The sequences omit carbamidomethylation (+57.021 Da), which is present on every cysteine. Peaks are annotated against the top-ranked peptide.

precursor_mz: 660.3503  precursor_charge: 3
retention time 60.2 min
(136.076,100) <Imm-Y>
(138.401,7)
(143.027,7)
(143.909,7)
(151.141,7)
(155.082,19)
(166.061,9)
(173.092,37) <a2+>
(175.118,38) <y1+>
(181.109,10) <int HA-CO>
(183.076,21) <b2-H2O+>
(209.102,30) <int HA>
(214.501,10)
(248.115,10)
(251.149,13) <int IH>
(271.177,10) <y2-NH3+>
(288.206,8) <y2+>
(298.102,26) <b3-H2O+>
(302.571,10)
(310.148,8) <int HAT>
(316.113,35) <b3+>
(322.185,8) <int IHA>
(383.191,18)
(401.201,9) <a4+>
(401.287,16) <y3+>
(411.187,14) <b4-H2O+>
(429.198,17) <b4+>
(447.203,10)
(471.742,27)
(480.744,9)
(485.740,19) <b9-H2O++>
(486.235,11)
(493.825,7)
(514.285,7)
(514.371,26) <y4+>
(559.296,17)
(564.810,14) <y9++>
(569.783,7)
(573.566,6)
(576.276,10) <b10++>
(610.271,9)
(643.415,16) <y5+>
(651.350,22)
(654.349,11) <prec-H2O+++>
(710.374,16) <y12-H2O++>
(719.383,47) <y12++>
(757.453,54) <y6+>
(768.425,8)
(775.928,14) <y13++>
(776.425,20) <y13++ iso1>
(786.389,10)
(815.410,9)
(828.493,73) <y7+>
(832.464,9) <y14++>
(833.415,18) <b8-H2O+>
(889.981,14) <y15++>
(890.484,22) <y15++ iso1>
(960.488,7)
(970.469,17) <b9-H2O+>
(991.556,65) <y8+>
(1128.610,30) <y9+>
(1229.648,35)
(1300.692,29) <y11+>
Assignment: EADLIHATHYANELLLR (0.99)
Mods: none
Elemental formula: C88H139N25O27
Theoretical neutral mass: 1978.0272 Da
Precursor mass error: +0.9 ppm
Bonds covered: 14 of 16
Protein: Peptidase M24 domain-containing protein (ASPBRDRAFT_210969, A0A1L9U6A5)
Protein positions: 144-160
Taxon: Aspergillus brasiliensis

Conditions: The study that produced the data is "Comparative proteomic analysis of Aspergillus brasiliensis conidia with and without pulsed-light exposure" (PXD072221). Organism(s): Aspergillus brasiliensis CBS 101740. Recorded for this sample: strain: CBS 101740; material: conidia; treatment: untreated control; dose: 0 J/cm2. Proteins were proteolysed with trypsin. The mass spectrometer used for acquisition was Q Exactive HF.